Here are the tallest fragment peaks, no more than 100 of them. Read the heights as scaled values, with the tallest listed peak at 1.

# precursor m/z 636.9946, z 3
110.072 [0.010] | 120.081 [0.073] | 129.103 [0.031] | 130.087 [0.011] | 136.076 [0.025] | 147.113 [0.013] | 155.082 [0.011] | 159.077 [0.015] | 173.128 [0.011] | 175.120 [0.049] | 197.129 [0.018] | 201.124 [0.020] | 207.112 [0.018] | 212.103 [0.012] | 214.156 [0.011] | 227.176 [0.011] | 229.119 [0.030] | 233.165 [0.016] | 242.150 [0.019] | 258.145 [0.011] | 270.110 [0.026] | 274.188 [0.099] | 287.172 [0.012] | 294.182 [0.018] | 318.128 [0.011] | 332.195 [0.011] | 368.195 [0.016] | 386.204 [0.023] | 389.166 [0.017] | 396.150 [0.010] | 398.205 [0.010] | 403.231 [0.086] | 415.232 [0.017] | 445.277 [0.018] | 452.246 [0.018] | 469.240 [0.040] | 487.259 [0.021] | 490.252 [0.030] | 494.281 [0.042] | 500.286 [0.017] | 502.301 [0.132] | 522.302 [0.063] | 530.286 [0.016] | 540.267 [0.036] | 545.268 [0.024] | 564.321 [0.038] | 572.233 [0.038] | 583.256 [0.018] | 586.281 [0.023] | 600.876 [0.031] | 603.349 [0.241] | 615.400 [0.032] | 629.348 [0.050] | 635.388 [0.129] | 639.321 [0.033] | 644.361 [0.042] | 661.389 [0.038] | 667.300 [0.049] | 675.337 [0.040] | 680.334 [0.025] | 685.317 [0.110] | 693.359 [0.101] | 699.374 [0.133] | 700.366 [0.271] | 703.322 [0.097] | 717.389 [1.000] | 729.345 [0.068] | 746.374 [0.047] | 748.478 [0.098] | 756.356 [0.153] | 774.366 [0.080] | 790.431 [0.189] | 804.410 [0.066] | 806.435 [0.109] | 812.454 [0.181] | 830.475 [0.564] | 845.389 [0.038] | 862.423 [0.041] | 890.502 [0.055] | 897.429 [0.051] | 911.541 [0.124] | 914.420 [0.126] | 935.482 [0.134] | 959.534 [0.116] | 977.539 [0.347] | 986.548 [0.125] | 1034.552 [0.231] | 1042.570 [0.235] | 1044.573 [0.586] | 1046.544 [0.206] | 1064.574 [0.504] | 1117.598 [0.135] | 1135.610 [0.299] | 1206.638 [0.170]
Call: ASETGSGLAASFLNTVEVR
Confidence: 99%
Molecular formula: C81H133N23O30
Precursor mass error: +1.6 ppm
Intensity explained: 59%
Bond coverage: 13 of 18
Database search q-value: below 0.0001
Protein: Dense granule protein GRA12 (BN1205_082410, B9QDT9)
Position in protein: 314-332
Measured neutral mass: 1907.962 Da
Fragment assignments: 120.081 (Imm-F) | 159.077 (b(2)+) | 173.128 (TV-CO internal) | 175.120 (y(1)+) | 201.124 (TV internal) | 229.119 (VE internal) | 242.150 (GLA internal) | 258.145 (SGL internal) | 270.110 (b(3)-H2O+) | 274.188 (y(2)+) | 318.128 (SET internal) | 386.204 (y(3)-NH3+) | 389.166 (b(4)+) | 403.231 (y(3)+) | 502.301 (y(4)+) | 572.233 (b(7)-H2O+) | 603.349 (y(5)+) | 685.317 (b(8)-H2O+) | 699.374 (y(6)-H2O+) | 700.366 (y(6)-NH3+) | 703.322 (b(8)+) | 717.389 (y(6)+) | 756.356 (b(9)-H2O+) | 774.366 (b(9)+) | 812.454 (y(7)-H2O+) | 830.475 (y(7)+) | 845.389 (b(10)+) | 914.420 (b(11)-H2O+) | 959.534 (y(8)-H2O+) | 977.539 (y(8)+) | 1064.574 (y(9)+) | 1117.598 (y(10)-H2O+) | 1135.610 (y(10)+) | 1206.638 (y(11)+)

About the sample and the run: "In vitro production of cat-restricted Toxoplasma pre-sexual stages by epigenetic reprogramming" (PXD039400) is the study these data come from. Organisms in this study: Homo sapiens and Toxoplasma gondii RH. Conditions of this sample: strain: RH AP2XII-1 mAID / AP2XI-2 mAID; material: infected human foreskin fibroblast cells; genotype: AP2XII-1 and AP2XI-2 conditional double knockdown (auxin-inducible degron); treatment: indole-3-acetic acid (AP2 depletion); time: 48 h; medium: DMEM with 10% fetal bovine serum. Enzymatic digestion was performed using trypsin. The instrument in this experiment was Q Exactive HF.